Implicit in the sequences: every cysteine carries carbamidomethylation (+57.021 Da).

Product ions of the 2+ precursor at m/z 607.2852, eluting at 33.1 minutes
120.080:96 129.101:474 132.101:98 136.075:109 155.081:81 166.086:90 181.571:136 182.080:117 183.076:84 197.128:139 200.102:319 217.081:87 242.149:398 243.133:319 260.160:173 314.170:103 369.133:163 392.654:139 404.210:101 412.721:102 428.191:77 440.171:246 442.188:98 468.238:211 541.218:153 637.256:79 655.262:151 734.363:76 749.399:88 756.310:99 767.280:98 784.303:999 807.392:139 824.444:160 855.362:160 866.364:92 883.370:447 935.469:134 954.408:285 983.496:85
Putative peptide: ACHATNEVAQL, very high, 99%
Mods: only the fixed ones | Formula: C49H80N16O18S | Theoretical neutral mass: 1212.5557 Da | Precursor mass error: +0.1 ppm | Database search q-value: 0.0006 | Protein: Mitochondrial pyruvate carrier 1 (MPC1, Q9Y5U8) | Neutral mass: 1212.556 Da | Residues whose order the peaks leave open: A1-H3
Matched peaks: 132.101 [y1], 200.102 [int(AQ)], 242.149 [y2-H2O], 243.133 [y2-NH3], 260.160 [y2], 314.170 [y3-NH3], 369.133 [b3], 392.654 [b7^2+], 440.171 [b4], 442.188 [b8^2+], 541.218 [b5], 637.256 [b6-H2O], 655.262 [b6], 756.310 [a7], 767.280 [b7-NH3], 784.303 [b7], 883.370 [b8], 954.408 [b9]

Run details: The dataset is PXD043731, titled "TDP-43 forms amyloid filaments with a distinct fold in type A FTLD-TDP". The sample was sourced from Homo sapiens. Protein digestion was performed with chymotrypsin. Fragmentation by HCD; spectra measured on Orbitrap Eclipse.